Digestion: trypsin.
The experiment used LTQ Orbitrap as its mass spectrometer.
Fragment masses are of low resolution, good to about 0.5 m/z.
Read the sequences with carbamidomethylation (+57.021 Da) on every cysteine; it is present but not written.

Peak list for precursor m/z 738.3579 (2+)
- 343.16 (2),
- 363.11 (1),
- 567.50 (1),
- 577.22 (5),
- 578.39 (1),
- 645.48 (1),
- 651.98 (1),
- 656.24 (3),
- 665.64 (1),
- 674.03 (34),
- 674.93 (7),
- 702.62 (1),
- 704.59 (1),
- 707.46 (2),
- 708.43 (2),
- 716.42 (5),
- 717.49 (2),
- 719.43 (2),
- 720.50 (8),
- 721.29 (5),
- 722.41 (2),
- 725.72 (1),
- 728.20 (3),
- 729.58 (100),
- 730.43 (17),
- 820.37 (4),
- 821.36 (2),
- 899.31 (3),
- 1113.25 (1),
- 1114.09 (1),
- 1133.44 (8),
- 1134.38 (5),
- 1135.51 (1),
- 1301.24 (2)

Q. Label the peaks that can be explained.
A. {"b3": 343.16, "y3": 363.11, "y5": 577.22, "y5 iso1": 578.39, "b6": 656.24, "y12^2+": 674.03, "precursor-18^2+": 729.58, "y7": 820.37, "y7 iso1": 821.36, "b8": 899.31, "y10": 1133.44, "y10 iso1": 1134.38}

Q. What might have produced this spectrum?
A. EGRPSENETLTSR
Chance of being right: 99%